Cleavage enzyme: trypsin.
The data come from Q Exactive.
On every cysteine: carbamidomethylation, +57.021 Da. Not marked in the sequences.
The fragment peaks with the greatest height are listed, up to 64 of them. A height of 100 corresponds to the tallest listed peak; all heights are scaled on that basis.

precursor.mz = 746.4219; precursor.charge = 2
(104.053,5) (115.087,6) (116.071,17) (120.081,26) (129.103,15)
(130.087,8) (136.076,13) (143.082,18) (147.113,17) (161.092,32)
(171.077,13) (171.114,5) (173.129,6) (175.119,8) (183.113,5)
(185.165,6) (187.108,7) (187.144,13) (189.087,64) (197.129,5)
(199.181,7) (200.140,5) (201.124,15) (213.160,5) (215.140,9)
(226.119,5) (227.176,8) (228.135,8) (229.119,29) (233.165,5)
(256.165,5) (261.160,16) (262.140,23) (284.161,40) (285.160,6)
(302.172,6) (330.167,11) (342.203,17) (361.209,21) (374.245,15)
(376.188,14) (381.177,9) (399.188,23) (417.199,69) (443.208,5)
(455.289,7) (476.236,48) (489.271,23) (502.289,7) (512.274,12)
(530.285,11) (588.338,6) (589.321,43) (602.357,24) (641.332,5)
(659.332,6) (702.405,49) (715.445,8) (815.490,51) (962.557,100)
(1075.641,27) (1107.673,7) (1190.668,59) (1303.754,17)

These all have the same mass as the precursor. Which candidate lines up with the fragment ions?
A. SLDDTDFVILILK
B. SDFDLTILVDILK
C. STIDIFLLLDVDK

C, that is, STIDIFLLLDVDK. Matched b and y ion counts: 2 for A, 1 for B and 15 for C.

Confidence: confident, 99%
Identified fragments:
mz,ion
120.081,Imm-F
129.103,y1-H2O
130.087,y1-NH3
147.113,y1
161.092,a2
171.077,b2-H2O
187.144,TI-CO internal
189.087,b2
197.129,TI-H2O internal
199.181,LL-CO internal
201.124,ID-CO internal
215.140,TI internal
227.176,LL internal
229.119,ID internal
233.165,IF-CO internal
261.160,IF internal
262.140,y2
284.161,b3-H2O
285.160,b3-H2O 13C
302.172,b3
330.167,TID internal
342.203,IDI internal
361.209,y3
374.245,IFL internal
376.188,DIF internal
399.188,b4-H2O
417.199,b4
443.208,LDVD internal
455.289,LLLD internal
476.236,y4
489.271,IDIF internal
502.289,a5
512.274,b5-H2O
530.285,b5
589.321,y5
702.405,y6
815.490,y7
962.557,y8
1075.641,y9
1190.668,y10
1303.754,y11